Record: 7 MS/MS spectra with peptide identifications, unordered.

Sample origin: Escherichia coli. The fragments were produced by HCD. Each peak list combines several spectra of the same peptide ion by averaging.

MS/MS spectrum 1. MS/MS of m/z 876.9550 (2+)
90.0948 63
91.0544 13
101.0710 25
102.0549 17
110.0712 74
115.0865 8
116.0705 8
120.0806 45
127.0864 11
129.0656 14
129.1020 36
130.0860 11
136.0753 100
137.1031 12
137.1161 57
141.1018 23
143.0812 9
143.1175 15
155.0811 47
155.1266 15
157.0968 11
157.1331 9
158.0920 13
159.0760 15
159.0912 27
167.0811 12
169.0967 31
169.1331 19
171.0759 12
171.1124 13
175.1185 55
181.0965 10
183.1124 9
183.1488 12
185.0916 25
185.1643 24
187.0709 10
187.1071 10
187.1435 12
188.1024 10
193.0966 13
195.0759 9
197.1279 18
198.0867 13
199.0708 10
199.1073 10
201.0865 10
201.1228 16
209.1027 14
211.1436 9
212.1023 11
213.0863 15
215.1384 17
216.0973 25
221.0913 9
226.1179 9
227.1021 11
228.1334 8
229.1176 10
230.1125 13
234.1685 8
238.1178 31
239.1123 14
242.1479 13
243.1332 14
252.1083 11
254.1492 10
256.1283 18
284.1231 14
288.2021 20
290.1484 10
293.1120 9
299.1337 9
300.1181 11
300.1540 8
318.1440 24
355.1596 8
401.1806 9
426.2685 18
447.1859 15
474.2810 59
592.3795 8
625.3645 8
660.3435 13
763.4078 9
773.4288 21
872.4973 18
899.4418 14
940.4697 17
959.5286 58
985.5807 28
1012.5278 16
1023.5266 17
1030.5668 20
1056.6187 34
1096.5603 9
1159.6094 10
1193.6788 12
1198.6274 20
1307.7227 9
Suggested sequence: NTTQN(+0.98)HALVLADWLR 90%; alternatively N(+0.98)TTQNHALVLADWLR 10%
The fragments leave the site open.
Source protein: Uncharacterized protein YeaO (yeaO, P76243); Location: 99-113; Order not shown by the fragments: N1-T2, T3-N5, A11-D12
Fragment assignments, taking the likeliest candidate: 101.0710 [Q immonium]; 110.0712 [H immonium]; 158.0920 [y1-NH3]; 159.0912 [W immonium]; 175.1185 [y1]; 188.1024 [a2]; 198.0867 [b2-H2O]; 199.0708 [b2-NH3]; 216.0973 [b2]; 288.2021 [y2]; 299.1337 [b3-H2O]; 300.1181 [b3-NH3]; 300.1540 [internal LAD]; 474.2810 [y3]; 660.3435 [y5]; 773.4288 [y6]; 872.4973 [y7]; 985.5807 [y8]; 1056.6187 [y9]; 1193.6788 [y10]

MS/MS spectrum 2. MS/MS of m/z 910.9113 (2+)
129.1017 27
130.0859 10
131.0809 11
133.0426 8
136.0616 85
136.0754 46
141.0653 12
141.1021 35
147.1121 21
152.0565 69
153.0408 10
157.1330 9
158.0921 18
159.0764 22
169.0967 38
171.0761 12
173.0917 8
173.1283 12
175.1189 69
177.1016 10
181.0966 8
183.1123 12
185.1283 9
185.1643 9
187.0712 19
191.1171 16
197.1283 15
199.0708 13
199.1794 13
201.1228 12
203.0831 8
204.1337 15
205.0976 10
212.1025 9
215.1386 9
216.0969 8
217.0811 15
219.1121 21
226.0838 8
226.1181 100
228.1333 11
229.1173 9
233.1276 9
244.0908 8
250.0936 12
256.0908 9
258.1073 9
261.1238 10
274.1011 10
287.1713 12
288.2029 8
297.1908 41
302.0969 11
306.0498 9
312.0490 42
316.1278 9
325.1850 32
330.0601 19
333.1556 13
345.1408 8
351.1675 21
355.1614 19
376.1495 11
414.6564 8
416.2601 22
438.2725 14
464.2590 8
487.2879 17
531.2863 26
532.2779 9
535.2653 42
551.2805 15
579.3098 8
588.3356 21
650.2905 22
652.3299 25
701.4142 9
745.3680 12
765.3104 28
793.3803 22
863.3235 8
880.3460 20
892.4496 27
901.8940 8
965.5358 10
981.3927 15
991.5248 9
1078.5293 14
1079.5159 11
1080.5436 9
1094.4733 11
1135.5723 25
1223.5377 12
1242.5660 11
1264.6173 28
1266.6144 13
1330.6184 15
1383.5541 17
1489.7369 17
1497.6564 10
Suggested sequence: PAGVLC(+57.02)ELTN(+0.98)DDGTMAR 99%
Source protein: 3,4-dihydroxy-2-butanone 4-phosphate synthase (ribB, P0A7J0); Location: 168-184; Order not shown by the fragments: P1-A2, C6-E7, G13-A16
Fragment assignments: 133.0426 [C(cam) immonium]; 141.1021 [a2]; 158.0921 [y1-NH3]; 169.0967 [b2]; 175.1189 [y1]; 226.1181 [b3]; 228.1333 [internal AGV]; 256.0908 [internal DGT-H2O]; 274.1011 [internal DGT]; 297.1908 [a4]; 325.1850 [b4]; 438.2725 [b5]; 535.2653 [y5]; 650.2905 [y6]; 765.3104 [y7]; 863.3235 [y8-NH3]; 880.3460 [y8]; 901.8940 [parent-H2O²⁺]; 981.3927 [y9]; 1094.4733 [y10]; 1383.5541 [y12]

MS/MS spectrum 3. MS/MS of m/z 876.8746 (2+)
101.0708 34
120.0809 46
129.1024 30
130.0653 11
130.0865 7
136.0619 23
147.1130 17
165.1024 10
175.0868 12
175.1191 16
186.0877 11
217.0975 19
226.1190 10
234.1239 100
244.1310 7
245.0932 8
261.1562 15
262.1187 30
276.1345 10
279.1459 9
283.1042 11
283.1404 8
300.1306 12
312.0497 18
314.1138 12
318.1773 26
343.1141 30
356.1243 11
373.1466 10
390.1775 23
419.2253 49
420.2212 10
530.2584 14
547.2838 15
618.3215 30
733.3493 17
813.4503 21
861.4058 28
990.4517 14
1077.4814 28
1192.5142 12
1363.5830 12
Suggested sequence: NFQGNN(+0.98)SEGADAQTGNK 90%; alternatively NFQGN(+0.98)NSEGADAQTGNK 5%
The fragments leave the site open.
Source protein: Outer membrane porin F (ompF, P02931); Location: 86-102; Order not shown by the fragments: N1-F2, G4-N5, G9-A10
Fragment assignments, taking the likeliest candidate: 101.0708 [Q immonium]; 120.0809 [F immonium]; 129.1024 [y1-H2O]; 130.0865 [y1-NH3]; 147.1130 [y1]; 186.0877 [internal QG]; 234.1239 [a2]; 244.1310 [y2-NH3]; 245.0932 [b2-NH3]; 261.1562 [y2]; 262.1187 [b2]; 276.1345 [internal FQ]; 300.1306 [internal QGN]; 318.1773 [y3]; 390.1775 [b3]; 419.2253 [y4]; 420.2212 [y4 M+1]; 530.2584 [y5-NH3]; 547.2838 [y5]; 618.3215 [y6]; 733.3493 [y7]; 861.4058 [y9]; 990.4517 [y10]; 1077.4814 [y11]; 1192.5142 [y12]; 1363.5830 [y14]

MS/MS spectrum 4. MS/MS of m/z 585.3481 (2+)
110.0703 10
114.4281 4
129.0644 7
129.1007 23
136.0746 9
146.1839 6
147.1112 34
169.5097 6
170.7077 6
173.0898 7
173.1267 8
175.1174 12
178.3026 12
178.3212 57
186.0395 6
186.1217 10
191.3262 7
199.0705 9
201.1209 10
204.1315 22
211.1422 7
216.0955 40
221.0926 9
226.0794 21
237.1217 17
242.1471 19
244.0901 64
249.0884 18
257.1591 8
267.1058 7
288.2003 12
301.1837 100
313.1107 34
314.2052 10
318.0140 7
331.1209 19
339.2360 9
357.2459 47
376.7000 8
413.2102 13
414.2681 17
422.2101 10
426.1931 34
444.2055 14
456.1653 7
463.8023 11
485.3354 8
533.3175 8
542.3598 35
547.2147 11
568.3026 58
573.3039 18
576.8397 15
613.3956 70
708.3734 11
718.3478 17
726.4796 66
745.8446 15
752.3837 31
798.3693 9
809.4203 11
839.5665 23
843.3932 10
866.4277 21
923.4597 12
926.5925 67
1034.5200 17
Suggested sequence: NESLLAGKPIK 99%
Source protein: Erythronate-4-phosphate dehydrogenase (pdxB, P05459); Location: 50-60; Order not shown by the fragments: N1-E2, P9-I10
Fragment assignments: 129.0644 [internal AG]; 129.1007 [y1-H2O]; 147.1112 [y1]; 173.1267 [internal SL-CO]; 186.1217 [internal GK]; 201.1209 [internal SL]; 211.1422 [internal PI]; 216.0955 [a2]; 226.0794 [b2-H2O]; 242.1471 [internal LAG]; 244.0901 [b2]; 257.1591 [internal AGK]; 313.1107 [b3-H2O]; 314.2052 [internal SLL]; 331.1209 [b3]; 339.2360 [y3-H2O]; 357.2459 [y3]; 426.1931 [b4-H2O]; 444.2055 [b4]; 463.8023 [y9²⁺]; 485.3354 [y4]; 542.3598 [y5]; 613.3956 [y6]; 726.4796 [y7]; 839.5665 [y8]; 926.5925 [y9]

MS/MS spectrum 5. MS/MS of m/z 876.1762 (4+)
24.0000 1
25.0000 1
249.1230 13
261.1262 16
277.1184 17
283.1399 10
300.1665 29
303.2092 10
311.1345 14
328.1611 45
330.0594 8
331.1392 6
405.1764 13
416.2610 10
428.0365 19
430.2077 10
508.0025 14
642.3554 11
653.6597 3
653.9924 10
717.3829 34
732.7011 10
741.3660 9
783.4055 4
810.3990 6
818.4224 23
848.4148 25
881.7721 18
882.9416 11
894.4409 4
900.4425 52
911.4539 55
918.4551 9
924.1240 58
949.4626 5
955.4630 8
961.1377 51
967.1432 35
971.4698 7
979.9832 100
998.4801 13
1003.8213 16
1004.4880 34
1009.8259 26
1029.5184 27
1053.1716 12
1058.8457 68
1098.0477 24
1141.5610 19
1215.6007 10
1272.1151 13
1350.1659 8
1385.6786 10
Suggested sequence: NGGVFEQAGVNFSHVHGEAMPASATAHRPELAGR 90%
Source protein: Oxygen-dependent coproporphyrinogen-III oxidase (hemF, P36553); Location: 51-84; Order not shown by the fragments: N1-V4, E6-Q7, G9-V10, A19-M20, P21-R28, P29-E30, L31-R34
Fragment assignments: 249.1230 [internal FE-CO]; 277.1184 [internal FE]; 300.1665 [a4]; 311.1345 [b4-NH3]; 328.1611 [b4]; 405.1764 [internal FEQ]; 416.2610 [y4]; 642.3554 [y6]; 653.6597 [y19³⁺]; 717.3829 [y14²⁺]; 810.3990 [y23³⁺]; 818.4224 [y16²⁺]; 848.4148 [y24³⁺]; 882.9416 [y17²⁺]; 900.4425 [y26³⁺]; 911.4539 [y18²⁺]; 924.1240 [y27³⁺]; 971.4698 [y19-NH3²⁺]; 979.9832 [y19²⁺]; 1009.8259 [y29³⁺]; 1029.5184 [y20²⁺]; 1058.8457 [y30³⁺]; 1098.0477 [y21²⁺]; 1141.5610 [y22²⁺]; 1272.1151 [y24²⁺]; 1350.1659 [y26²⁺]; 1385.6786 [y27²⁺]

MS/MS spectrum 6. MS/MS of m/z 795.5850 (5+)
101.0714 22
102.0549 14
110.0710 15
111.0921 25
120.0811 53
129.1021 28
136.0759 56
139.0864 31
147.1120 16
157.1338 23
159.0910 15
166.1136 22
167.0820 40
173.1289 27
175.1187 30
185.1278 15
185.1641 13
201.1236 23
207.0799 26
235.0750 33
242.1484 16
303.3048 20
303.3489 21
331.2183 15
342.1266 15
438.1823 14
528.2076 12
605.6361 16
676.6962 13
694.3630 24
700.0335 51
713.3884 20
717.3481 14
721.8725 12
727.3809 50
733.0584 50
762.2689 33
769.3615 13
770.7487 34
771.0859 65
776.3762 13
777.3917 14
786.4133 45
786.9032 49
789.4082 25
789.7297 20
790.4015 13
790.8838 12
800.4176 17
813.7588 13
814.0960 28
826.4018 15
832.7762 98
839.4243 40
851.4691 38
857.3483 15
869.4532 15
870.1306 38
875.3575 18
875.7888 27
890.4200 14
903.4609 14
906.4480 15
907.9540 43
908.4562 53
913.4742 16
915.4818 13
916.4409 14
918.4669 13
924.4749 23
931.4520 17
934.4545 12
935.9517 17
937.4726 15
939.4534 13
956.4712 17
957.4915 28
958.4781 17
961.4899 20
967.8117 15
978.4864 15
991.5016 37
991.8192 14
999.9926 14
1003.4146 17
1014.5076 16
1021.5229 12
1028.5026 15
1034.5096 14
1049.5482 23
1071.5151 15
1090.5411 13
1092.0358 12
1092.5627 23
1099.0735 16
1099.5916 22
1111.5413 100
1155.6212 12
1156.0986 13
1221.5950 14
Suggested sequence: M(+15.99)SPEDWLQAEM(+15.99)QGEIVALVHSHPGGLPWLSEADRR 90%
Order not shown by the fragments: M1-S2, P3-W6, A9-E10, M11-Q12, A17-L18, S21-H22, P23-D33
Fragment assignments: 101.0714 [Q immonium]; 102.0549 [E immonium]; 110.0710 [H immonium]; 159.0910 [W immonium]; 166.1136 [y2²⁺]; 175.1187 [y1]; 207.0799 [a2]; 235.0750 [b2]; 331.2183 [y2]; 342.1266 [internal PED]; 528.2076 [internal PEDW]; 605.6361 [y16³⁺]; 700.0335 [y19³⁺]; 727.3809 [y13²⁺]; 733.0584 [y20³⁺]; 762.2689 [b6]; 770.7487 [y21³⁺]; 771.0859 [y21³⁺ M+1]; 786.9032 [y14-H2O²⁺]; 813.7588 [y22³⁺]; 814.0960 [y22³⁺ M+1]; 832.7762 [y23³⁺]; 839.4243 [y15²⁺]; 857.3483 [b7-H2O]; 875.3575 [b7]; 907.9540 [y16²⁺]; 908.4562 [y16²⁺ M+1]; 924.4749 [y25³⁺]; 957.4915 [y17²⁺]; 1003.4146 [b8]; 1014.5076 [y8-H2O]; 1049.5482 [y19²⁺]; 1099.0735 [y20²⁺]; 1099.5916 [y20²⁺ M+1]; 1155.6212 [y21²⁺]

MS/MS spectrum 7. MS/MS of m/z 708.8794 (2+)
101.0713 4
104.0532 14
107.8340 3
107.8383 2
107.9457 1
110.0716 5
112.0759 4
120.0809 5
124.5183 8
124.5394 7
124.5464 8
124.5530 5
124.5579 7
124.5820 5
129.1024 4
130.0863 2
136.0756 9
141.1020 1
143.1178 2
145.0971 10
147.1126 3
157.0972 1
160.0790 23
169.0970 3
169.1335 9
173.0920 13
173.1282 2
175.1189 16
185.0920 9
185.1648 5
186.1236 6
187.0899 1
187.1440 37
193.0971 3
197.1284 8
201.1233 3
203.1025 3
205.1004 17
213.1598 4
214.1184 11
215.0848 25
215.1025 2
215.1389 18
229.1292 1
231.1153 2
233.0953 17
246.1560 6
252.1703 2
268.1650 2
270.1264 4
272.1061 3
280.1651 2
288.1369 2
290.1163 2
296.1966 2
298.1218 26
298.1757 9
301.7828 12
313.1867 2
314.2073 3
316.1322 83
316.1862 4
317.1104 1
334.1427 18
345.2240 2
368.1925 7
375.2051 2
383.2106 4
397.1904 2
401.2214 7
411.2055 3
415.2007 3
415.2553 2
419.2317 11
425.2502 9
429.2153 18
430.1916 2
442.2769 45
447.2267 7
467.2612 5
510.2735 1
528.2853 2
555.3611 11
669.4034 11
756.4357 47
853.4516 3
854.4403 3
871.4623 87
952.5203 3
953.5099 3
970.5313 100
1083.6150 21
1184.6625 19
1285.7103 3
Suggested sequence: MTTIVDSNLPVAR 99%
Source protein: D-mannonate oxidoreductase (uxuB, P39160); Location: 1-13; Order not shown by the fragments: none
Fragment assignments: 104.0532 [M immonium]; 169.1335 [internal PV-CO]; 175.1189 [y1]; 185.0920 [internal TT-H2O]; 185.1648 [internal IV-CO]; 187.1440 [internal TI-CO]; 197.1284 [internal PV]; 203.1025 [internal TT]; 205.1004 [a2]; 213.1598 [internal IV]; 215.0848 [b2-H2O]; 215.1025 [internal VD]; 215.1389 [internal TI]; 229.1292 [y2-NH3]; 233.0953 [b2]; 246.1560 [y2]; 268.1650 [internal PVA]; 296.1966 [internal TIV-H2O]; 298.1757 [internal TTI-H2O]; 314.2073 [internal TIV]; 316.1322 [b3-H2O]; 316.1862 [internal TTI]; 317.1104 [internal DSN]; 334.1427 [b3]; 345.2240 [y3]; 415.2553 [internal TTIV]; 419.2317 [a4]; 425.2502 [y4-NH3]; 429.2153 [b4-H2O]; 430.1916 [internal DSNL]; 442.2769 [y4]; 447.2267 [b4]; 528.2853 [b5-H2O]; 555.3611 [y5]; 669.4034 [y6]; 756.4357 [y7]; 853.4516 [y8-H2O]; 854.4403 [y8-NH3]; 871.4623 [y8]; 952.5203 [y9-H2O]; 953.5099 [y9-NH3]; 970.5313 [y9]; 1083.6150 [y10]; 1184.6625 [y11]; 1285.7103 [y12]